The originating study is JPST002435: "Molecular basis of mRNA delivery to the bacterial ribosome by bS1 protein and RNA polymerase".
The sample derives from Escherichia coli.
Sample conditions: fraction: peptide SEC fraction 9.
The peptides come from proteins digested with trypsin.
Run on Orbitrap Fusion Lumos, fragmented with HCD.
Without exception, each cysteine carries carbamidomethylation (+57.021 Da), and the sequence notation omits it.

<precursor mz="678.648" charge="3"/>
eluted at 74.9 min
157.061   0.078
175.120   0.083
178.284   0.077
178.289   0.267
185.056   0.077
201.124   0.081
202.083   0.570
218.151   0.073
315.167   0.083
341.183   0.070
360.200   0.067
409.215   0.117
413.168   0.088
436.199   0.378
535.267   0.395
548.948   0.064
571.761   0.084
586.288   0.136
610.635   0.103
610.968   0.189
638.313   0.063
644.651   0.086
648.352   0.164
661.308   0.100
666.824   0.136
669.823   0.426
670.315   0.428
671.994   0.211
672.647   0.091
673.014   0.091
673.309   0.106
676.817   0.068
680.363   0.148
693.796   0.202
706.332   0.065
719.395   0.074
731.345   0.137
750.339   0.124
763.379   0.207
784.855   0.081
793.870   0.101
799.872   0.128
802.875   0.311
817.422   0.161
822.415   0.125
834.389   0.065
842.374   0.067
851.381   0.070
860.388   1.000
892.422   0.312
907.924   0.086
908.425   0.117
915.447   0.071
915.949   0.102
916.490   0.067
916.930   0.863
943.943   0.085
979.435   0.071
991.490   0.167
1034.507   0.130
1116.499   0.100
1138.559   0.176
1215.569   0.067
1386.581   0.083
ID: unidentified
Neutral mass: 2032.922 Da